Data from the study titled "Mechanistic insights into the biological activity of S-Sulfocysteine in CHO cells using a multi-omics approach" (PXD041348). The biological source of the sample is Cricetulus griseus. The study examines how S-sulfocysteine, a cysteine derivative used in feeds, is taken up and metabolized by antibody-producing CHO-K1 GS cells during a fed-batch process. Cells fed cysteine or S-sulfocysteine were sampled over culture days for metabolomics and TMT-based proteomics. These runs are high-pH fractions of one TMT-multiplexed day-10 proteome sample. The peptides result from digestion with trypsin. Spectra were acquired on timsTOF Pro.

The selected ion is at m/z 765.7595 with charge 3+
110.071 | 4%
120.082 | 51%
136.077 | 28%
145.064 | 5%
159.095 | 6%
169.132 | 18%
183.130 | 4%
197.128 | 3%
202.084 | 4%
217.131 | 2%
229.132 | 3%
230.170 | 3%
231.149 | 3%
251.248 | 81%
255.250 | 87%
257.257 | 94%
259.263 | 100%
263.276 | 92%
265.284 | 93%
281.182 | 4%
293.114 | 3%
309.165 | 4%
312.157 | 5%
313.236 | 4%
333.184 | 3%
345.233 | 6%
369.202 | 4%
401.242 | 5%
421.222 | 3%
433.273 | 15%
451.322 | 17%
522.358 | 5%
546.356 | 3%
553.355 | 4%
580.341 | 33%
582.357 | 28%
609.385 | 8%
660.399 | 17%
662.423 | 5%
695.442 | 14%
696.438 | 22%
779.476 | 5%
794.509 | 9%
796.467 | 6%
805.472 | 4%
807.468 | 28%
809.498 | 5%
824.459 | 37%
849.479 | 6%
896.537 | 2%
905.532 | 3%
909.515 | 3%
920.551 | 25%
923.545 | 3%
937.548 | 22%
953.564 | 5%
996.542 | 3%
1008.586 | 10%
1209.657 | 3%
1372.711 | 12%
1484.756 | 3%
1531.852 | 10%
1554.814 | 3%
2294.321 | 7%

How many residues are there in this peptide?
It has 14 residues.

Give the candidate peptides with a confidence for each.
(tmtpro)-QFPFLASNYEVIMK(tmtpro)
Certainty: near certain, 99%
Alternative assignments: none

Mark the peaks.
| m/z | ion |
|---|---|
| 120.08 | imm F |
| 136.08 | imm Y |
| 433.27 | b1+ |
| 451.32 | y1+ |
| 580.34 | b2+ |
| 582.36 | y2+ |
| 695.44 | y3+ |
| 794.51 | y4+ |
| 796.47 | a4+ |
| 824.46 | b4+ |
| 849.48 | y12-H2O++ |
| 905.53 | y5-H2O+ |
| 923.55 | y5+ |
| 937.55 | b5+ |
| 1008.59 | b6+ |
| 1209.66 | b8+ |
| 1372.71 | b9+ |
| 1484.76 | b10-NH3+ |

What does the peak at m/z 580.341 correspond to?
m/z 580.341, ion b2+, the first 2 residues (QF), charge 1+.